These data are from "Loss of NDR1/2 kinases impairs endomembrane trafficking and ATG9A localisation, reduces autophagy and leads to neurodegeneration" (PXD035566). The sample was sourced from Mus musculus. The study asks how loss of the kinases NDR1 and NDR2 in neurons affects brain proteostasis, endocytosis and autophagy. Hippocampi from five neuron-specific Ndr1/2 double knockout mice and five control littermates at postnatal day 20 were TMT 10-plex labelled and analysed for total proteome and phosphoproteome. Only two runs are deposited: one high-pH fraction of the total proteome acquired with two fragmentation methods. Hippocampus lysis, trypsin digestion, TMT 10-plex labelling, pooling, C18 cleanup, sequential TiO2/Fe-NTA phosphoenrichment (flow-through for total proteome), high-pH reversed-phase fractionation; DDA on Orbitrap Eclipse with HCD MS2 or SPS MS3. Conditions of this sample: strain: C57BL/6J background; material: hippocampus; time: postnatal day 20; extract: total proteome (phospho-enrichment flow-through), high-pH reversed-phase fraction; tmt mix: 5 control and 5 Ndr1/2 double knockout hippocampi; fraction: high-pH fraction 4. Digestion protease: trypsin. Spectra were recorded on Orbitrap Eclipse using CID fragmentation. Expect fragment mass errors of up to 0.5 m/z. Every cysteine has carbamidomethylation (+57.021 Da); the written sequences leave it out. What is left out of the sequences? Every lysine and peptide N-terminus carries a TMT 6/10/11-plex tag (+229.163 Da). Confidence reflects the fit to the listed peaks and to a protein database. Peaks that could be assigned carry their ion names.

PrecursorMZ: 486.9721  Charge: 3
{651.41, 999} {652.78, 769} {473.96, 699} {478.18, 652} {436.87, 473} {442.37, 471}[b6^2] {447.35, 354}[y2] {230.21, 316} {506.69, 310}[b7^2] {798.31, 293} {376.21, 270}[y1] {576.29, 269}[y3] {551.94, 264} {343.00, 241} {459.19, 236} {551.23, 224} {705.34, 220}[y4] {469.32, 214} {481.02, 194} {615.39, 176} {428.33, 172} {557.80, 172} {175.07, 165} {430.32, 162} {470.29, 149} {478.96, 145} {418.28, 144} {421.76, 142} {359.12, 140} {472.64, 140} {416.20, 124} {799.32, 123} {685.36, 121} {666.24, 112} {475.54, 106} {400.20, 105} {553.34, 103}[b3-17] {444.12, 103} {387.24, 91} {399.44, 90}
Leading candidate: LRALAEEAK
Probability correct: 0.99
Mods: only the fixed ones
Chemical formula: C59[13C]8H117N15[15N]2O18
Precursor error: -1.8 ppm
Cleavages seen: 4 of 8
Protein match: Plectin (Plec, Q9QXS1)
Position in protein: 1951-1959
Taxon: Mus musculus
Precursor neutral mass: 1457.894 Da